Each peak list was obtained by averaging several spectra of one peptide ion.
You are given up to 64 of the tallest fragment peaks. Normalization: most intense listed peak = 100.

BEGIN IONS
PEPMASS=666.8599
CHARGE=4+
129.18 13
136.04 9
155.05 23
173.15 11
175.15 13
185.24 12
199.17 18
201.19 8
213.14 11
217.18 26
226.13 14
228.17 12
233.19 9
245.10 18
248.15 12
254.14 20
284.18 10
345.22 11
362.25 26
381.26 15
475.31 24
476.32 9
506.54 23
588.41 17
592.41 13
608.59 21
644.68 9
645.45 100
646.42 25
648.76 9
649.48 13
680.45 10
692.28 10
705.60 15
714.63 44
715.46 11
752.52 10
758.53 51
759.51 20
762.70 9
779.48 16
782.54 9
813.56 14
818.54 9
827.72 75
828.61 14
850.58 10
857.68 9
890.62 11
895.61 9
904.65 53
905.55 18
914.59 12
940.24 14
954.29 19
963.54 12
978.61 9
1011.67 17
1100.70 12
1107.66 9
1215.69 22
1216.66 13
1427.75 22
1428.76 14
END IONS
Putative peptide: MLIGQHVALHDPDPEPGVIGLINTK 99%
Chemical formula: C119H194N32O35S; Bond coverage: 17 of 24; Order not fixed by the main ion series: M1-L2, I3-H6, P12-D13, P14-E15, T24-K25
Peaks accounted for: 248.15: y2 | 362.25: y3 | 475.31: y4 | 588.41: y5 | 645.45: y6 | 758.53: y7 | 857.68: y8 | 914.59: y9 | 1011.67: y10 | 506.54: y10 2+ | 245.10: b2 | 680.45: b6 | 779.48: b7 | 850.58: b8 | 963.54: b9 | 1100.70: b10 | 1215.69: b11 | 608.59: b11 2+ | 1427.75: b13 | 714.63: b13 2+ | 827.72: b15 2+ | 904.65: b17 2+ | 954.29: b18 2+ | 129.18: y1-H2O | 345.22: y3-NH3 | 705.60: b13-H2O 2+ | 818.54: b15-H2O 2+ | 895.61: b17-H2O 2+ | 217.18: a2 | 476.32: y4 13C | 646.42: y6 13C | 759.51: y7 13C | 1216.66: b11 13C | 1428.76: b13 13C

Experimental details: The sample material stems from Zea mays. Fragmented by HCD. Fragment m/z values are accurate only to about 0.5.